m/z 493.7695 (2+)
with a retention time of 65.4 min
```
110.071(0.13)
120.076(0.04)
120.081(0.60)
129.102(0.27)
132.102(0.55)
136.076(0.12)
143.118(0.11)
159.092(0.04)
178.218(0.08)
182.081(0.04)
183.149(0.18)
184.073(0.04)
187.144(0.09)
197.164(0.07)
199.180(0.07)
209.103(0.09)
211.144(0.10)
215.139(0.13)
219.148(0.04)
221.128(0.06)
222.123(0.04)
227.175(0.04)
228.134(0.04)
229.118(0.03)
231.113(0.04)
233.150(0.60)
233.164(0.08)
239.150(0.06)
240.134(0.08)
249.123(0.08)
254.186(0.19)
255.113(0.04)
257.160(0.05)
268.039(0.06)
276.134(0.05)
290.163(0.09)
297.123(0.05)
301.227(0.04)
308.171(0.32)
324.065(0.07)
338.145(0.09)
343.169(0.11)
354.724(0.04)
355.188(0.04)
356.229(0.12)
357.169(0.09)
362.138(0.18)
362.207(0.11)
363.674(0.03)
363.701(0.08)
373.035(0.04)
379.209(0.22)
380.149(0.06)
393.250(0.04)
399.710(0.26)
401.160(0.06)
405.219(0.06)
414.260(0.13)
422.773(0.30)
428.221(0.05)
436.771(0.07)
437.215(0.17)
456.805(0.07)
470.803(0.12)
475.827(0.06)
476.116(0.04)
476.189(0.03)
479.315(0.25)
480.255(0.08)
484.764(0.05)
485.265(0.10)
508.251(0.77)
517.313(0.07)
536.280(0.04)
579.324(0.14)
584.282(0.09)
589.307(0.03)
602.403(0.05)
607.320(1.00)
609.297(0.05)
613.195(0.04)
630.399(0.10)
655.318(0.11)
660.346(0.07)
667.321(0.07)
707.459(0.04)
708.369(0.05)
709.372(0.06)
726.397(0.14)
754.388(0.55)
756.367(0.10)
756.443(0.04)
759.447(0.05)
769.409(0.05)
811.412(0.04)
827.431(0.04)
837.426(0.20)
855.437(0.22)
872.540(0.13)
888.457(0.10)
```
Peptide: AVHAEVFTI (confidence 99%)
Modified residues: none | Chemical formula: C46H71N11O13 | Calculated mass: 985.5233 Da | Error: +1.2 ppm | Bond coverage: 6 of 8 | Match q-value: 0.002 | Species: Homo sapiens
Interpreted peaks:
132.10,y1 +I
233.15,y2 +T
308.17,b3 +AVH
379.21,b4 +A
508.25,b5 +E
607.32,b6 +V
754.39,b7 +F
855.44,b8 +T
428.22,b8++
215.14,y2-H2O
362.21,y3-H2O
399.71,y7-H2O++
290.16,b3-H2O
589.31,b6-H2O
837.43,b8-H2O
143.12,a2
480.26,a5
579.32,a6
726.40,a7
484.76,precursor-H2O++
209.10,int(HA)
221.13,int(FT-CO)
229.12,int(EV)
231.11,int(FT-H2O)
249.12,int(FT)
338.15,int(HAE)
437.22,int(VHAE)
110.07,Imm-H
120.08,Imm-F

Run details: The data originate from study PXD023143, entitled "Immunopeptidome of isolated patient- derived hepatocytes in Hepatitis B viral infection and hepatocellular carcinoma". The sample material stems from Homo sapiens. Recorded for this sample: extract: HLA-I bound peptides (immunoprecipitation). Data were acquired on peptides that had not been treated with a protease. Fragmentation: HCD; instrument: Orbitrap Fusion Lumos.